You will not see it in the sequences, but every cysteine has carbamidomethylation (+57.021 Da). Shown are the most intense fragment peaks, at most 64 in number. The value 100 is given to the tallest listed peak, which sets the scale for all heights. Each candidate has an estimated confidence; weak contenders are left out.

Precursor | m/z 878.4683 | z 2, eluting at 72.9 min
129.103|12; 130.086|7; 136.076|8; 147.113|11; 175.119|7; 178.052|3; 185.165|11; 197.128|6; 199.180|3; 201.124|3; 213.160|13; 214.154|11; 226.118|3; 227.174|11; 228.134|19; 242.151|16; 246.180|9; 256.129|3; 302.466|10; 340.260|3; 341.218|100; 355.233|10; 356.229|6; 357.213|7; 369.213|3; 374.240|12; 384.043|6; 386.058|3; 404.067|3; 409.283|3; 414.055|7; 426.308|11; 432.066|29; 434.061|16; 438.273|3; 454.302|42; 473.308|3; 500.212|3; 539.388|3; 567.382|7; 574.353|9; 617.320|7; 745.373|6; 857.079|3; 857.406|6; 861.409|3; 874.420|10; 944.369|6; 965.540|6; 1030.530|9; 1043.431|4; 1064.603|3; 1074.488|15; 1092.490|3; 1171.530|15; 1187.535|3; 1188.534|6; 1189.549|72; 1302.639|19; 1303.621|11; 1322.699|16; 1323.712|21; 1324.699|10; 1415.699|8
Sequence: IVQILPW[Dioxidation]EQNEQVK [good, 90%]
PTMs: dioxidation on W7
Elemental formula: C79H126N20O25
Precursor error: +1.0 ppm
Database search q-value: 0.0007
Protein match: Apolipoprotein B-100 (APOB, P04114)
Residues: 577-590
Protein's organism: Homo sapiens
Observed mass: 1754.922 Da
Residues whose order the peaks leave open: I1-V2, N10-E11
Peak identities: 147.113 = y(1) +K, 246.180 = y(2) +V, 374.240 = y(3) +Q, 617.320 = y(5) +NE, 745.373 = y(6) +Q, 874.420 = y(7) +E, 1092.490 = y(8) +W[Dioxidation], 1189.549 = y(9) +P, 1302.639 = y(10) +L, 1415.699 = y(11) +I, 213.160 = b(2) +IV, 341.218 = b(3) +Q, 454.302 = b(4) +I, 567.382 = b(5) +L, 129.103 = y(1)-H2O, 130.086 = y(1)-NH3, 356.229 = y(3)-H2O, 357.213 = y(3)-NH3, 857.406 = y(7)-NH3, 1074.488 = y(8)-H2O, 1171.530 = y(9)-H2O, 185.165 = a(2), 426.308 = a(4), 539.388 = a(5), 199.180 = int(IL-CO), 214.154 = int(QI-CO), 227.174 = int(IL), 228.134 = int(VQ), 242.151 = int(QI), 355.233 = int(QIL), 500.212 = int(QNEQ)

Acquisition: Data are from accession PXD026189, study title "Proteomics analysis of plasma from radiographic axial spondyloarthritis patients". The sample under study is from Homo sapiens. Conditions of this sample: material: depleted plasma; time: baseline; treatment: none (pre-treatment); clinical group: axial spondyloarthritis, non-responder. Proteolytic enzyme: trypsin. For these measurements the instrument was Q Exactive HF.